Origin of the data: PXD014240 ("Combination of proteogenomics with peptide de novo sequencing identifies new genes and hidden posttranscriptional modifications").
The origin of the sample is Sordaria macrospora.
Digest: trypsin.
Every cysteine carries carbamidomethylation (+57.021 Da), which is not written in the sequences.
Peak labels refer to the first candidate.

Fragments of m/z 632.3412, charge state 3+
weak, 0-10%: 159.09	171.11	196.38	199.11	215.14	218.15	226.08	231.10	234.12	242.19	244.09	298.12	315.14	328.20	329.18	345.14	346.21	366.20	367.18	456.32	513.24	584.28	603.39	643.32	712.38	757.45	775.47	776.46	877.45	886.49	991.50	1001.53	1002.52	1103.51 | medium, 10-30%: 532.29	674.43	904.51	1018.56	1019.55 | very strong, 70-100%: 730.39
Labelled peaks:
immonium W 159.09
internal PT-CO 171.11
internal PT 199.11
internal LT 215.14
y2 218.15
internal EN-H2O 226.08
internal TE 231.10
b2 242.19
internal EN 244.09
internal WQ 315.14
y3-H2O 328.20
y3-NH3 329.18
internal TEN 345.14
y3 346.21
b4 456.32
internal PTWQ 513.24
y4 532.29
internal PTWQA 584.28
b5 603.39
b6 674.43
y6-H2O 712.38
y6 730.39
b7-H2O 757.45
b7 775.47
y7 877.45
b8 904.51
y8 991.50
b9-NH3 1001.53
b9 1018.56
y9-NH3 1103.51
Possible identities:
1. KLTIFATENFPTWQAK (confidence 99%)
Mods: none; Chemical formula: C90H135N21O24; Precursor error: +1.5 ppm; Explained intensity: 87%; Cleavages seen: 11 of 15; Neutral mass: 1894.002 Da